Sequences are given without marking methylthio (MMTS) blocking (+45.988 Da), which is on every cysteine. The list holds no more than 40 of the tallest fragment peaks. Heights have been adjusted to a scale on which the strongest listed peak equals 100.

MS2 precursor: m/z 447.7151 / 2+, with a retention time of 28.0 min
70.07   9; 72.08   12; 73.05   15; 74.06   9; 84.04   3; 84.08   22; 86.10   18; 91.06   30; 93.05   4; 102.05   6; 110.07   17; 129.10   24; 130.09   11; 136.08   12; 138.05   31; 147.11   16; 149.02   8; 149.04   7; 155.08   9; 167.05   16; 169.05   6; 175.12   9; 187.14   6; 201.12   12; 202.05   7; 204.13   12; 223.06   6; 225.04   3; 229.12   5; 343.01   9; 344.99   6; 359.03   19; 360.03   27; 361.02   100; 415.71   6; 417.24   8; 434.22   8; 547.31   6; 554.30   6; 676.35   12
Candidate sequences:
  AM(+15.99)ELTEGK, probability 99%
Molecular formula: C36H63N9O15S
Calculated monoisotopic mass: 893.4164 Da
Precursor mass error: -0.9 ppm
Explained intensity: 29%
Bond coverage: 5 of 7
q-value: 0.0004
Source protein: Assembly chaperone of RPL4 (ACL4, Q03771)
Location: 154-161
Organism: Saccharomyces cerevisiae
Order not fixed by the main ion series: A1-M2, T5-E6
Peak assignments:
imm T 74.06
imm E-H2O 84.04
imm K-NH3 84.08
imm L/I 86.10
imm E 102.05
y1-H2O 129.10
y1-NH3 130.09
y1 147.11
b2-CH4SO 155.08
y2 204.13
precursor-CH4SO²⁺ 415.71
y4 434.22
y5 547.31
y6 676.35

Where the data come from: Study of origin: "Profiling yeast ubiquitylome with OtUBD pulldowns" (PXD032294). Source organism: Saccharomyces cerevisiae. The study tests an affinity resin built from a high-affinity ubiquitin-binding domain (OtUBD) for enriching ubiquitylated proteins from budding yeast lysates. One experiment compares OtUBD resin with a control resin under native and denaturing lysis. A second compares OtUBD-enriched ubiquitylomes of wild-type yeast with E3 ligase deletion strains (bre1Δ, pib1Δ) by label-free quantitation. Recorded for this sample: material: whole cell lysate, affinity pulldown eluate; medium: YPD; time: mid-exponential phase. Peptides were generated by digestion with trypsin. Instrument | Q Exactive.